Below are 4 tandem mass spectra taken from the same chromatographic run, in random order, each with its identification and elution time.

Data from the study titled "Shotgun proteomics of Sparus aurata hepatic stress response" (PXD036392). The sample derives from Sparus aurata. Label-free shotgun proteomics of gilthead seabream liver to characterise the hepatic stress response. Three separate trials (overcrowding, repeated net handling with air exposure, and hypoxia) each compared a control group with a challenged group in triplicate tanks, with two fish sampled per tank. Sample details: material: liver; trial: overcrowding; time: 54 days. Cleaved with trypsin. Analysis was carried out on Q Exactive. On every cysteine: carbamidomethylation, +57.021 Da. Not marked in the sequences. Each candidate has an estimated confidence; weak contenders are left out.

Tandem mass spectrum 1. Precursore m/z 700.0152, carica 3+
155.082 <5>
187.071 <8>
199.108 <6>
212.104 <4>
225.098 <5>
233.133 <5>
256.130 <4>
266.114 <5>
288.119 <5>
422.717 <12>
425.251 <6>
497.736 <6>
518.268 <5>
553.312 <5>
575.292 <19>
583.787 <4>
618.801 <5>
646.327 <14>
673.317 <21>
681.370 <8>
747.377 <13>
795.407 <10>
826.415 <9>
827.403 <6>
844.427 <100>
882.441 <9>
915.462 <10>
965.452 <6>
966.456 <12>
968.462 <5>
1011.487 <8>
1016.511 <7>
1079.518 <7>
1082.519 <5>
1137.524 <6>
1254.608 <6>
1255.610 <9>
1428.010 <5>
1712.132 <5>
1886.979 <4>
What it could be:
#1 KGPAAQQNSEATAPTAGGASQR, very strong
Labelled peaks:
155.082 int. GP
199.108 int. PT
288.119 int. SEA
422.717 y9++
425.251 b5+
497.736 b10-NH3++
518.268 y5+
553.312 b6+
575.292 y6+
618.801 b13-H2O++
646.327 y7+
681.370 b7+
747.377 y8+
795.407 b8+
826.415 y9-H2O+
827.403 y9-NH3+
844.427 y9+
882.441 b9+
915.462 y10+
1011.487 b10+
1016.511 y11+
1082.519 b11+
1254.608 b13+
1255.610 b13+ iso1
RT (min): 19.5

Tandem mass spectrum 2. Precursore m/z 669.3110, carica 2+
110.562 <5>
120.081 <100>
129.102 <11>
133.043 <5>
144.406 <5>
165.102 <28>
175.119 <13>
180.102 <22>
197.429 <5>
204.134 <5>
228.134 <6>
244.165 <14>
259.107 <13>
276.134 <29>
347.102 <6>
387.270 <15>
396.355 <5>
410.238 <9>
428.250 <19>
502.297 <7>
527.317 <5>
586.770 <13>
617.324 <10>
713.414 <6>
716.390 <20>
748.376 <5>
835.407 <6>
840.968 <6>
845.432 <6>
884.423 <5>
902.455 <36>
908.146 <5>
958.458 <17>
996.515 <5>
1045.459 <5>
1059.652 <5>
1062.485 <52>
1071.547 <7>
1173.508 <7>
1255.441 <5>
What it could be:
#1 FQCGEVDDVLR, very strong
Labelled peaks:
120.081 imm F
133.043 imm C(cam)
175.119 y1+
259.107 b2-NH3+
276.134 b2+
347.102 int. CGE
387.270 y3+
502.297 y4+
586.770 y10-H2O++
617.324 y5+
716.390 y6+
845.432 y7+
902.455 y8+
1045.459 y9-NH3+
1062.485 y9+
1173.508 y10-NH3+
RT (min): 71.3

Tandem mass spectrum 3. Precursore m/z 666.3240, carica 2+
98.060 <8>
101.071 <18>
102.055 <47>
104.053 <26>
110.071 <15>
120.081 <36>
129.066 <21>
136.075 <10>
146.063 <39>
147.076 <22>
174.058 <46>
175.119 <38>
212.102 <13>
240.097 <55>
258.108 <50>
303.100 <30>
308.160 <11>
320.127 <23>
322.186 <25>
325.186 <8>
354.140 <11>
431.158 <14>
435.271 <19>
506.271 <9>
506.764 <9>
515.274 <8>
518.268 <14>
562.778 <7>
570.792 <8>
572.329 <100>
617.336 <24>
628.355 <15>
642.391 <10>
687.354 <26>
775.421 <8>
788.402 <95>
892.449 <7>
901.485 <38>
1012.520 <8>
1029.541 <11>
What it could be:
#1 (ac)-MEQITDHLFR, very strong
Labelled peaks:
101.071 imm Q
102.055 imm E
104.053 imm M
110.071 imm H
120.081 imm F
146.063 a1+
174.058 b1+
175.119 y1+
240.097 int. EQ-H2O
258.108 int. EQ
303.100 b2+
322.186 y2+
354.140 int. TDH
431.158 b3+
435.271 y3+
506.271 y8-H2O++
506.764 y8-NH3++
515.274 y8++
570.792 y9-H2O++
572.329 y4+
687.354 y5+
788.402 y6+
901.485 y7+
1012.520 y8-NH3+
1029.541 y8+
Likely also present: FRPNIFQFTNIVSNAAR, charge 3, m/z 665.69; its peaks: y5+ 518.268, y6+ 617.336, b5+ 628.355, b6+ 775.421
RT (min): 127.7

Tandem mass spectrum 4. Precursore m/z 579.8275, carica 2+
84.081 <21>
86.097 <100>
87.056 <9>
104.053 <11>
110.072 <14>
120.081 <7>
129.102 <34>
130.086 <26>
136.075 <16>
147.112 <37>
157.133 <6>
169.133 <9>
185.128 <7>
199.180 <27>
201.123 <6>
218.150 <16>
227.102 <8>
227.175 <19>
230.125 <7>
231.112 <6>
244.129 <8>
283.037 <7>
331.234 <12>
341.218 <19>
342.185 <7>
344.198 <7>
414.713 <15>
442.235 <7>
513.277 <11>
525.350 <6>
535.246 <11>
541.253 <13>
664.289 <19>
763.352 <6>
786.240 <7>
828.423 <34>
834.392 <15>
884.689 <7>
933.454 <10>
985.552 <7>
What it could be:
#1 IARGDVTDLAK, very strong
Labelled peaks:
84.081 imm K-NH3
86.097 imm L/I
129.102 y1-H2O+
130.086 y1-NH3+
147.112 y1+
157.133 a2+
185.128 b2+
201.123 y2-NH3+
218.150 y2+
331.234 y3+
414.713 b8++
513.277 b5+
828.423 b8+
RT (min): 29.0